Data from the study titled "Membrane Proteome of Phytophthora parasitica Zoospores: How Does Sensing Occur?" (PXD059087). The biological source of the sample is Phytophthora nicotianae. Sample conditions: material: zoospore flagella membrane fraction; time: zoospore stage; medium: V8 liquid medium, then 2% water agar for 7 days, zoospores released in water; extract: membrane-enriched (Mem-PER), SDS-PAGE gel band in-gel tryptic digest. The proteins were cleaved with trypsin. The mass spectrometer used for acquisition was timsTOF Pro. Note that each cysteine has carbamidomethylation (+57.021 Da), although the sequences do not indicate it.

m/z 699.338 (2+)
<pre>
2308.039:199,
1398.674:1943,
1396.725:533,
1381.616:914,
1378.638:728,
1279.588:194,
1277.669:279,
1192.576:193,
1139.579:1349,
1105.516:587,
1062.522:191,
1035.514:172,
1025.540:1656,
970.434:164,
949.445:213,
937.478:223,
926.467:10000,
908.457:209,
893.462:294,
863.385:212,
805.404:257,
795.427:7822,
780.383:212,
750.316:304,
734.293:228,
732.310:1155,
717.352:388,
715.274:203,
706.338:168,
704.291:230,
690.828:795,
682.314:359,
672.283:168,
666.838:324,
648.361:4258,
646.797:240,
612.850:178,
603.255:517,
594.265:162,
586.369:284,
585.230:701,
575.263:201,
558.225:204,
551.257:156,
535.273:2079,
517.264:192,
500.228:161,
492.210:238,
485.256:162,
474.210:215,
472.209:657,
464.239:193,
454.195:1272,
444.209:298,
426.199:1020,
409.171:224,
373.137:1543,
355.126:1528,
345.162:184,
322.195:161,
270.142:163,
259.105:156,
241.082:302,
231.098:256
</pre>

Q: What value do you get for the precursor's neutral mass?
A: In daltons, 1396.661, from (m/z − 1.00728) × 2.

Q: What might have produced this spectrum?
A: EENVMFIETSAK (secure, 99%)

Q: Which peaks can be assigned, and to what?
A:
231.10  a2
241.08  b2-H2O
345.16  internal NVM
355.13  b3-H2O
373.14  b3
444.21  a4
454.20  b4-H2O
472.21  b4
517.26  y5-H2O
535.27  y5
585.23  b5-H2O
603.26  b5
648.36  y6
690.83  precursor-NH3++
732.31  b6-H2O
750.32  b6
795.43  y7
908.46  y8-H2O
926.47  y8
1025.54  y9
1139.58  y10

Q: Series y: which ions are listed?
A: y5, y6, y7, y8, y9 and y10.